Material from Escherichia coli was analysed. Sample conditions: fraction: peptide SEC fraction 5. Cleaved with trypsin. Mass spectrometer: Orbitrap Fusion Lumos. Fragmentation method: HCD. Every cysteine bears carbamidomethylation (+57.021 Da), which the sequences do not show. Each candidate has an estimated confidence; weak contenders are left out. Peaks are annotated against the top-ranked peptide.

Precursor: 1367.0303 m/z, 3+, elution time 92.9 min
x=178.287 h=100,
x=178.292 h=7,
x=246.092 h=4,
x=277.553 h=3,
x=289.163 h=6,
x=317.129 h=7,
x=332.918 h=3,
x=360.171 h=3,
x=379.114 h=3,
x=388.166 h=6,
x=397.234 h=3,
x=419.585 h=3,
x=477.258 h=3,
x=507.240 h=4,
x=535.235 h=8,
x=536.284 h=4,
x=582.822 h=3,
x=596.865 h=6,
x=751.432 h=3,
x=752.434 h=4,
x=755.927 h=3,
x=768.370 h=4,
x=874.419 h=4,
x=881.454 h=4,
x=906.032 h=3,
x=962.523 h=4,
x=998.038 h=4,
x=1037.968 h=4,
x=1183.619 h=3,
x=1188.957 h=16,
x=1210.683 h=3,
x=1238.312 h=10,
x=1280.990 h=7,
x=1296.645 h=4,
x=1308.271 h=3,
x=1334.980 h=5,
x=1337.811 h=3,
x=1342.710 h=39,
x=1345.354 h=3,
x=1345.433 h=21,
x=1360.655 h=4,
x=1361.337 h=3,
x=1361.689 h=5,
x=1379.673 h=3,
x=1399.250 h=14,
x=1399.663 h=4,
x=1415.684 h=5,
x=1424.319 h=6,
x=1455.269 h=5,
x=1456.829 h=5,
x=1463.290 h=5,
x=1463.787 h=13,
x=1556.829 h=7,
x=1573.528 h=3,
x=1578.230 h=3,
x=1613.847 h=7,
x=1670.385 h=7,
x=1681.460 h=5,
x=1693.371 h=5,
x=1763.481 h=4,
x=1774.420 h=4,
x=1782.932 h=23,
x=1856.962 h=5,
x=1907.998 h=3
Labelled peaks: 962.523 -> y16²⁺; 998.038 -> y17²⁺ +A; 1342.710 -> y23²⁺; 1399.250 -> y24²⁺ +I; 1463.290 -> y25²⁺ +Q; 1782.932 -> y30²⁺; 246.092 -> b2 +MN; 317.129 -> b3 +A; 388.166 -> b4 +A; 535.235 -> b5 +F; 874.419 -> b8 +PEL; 1415.684 -> b12; 1774.420 -> y30-NH3²⁺; 360.171 -> a4; 507.240 -> a5; 768.370 -> int. PELNWQ; 1463.787 -> y25²⁺ 13C
Proposed sequence: MNAAFPELNWQIPQSTYLAWLDLRPLNIDDNALQK (confidence 90%)
Mods: none; Share of listed intensity explained: 31%; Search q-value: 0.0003; Source protein: Protein MalY (malY, P23256); Measured neutral mass: 4098.069 Da; Residues the ladder does not order: M1-N2, P6-L8, N9-W10, P13-L18, W20-K35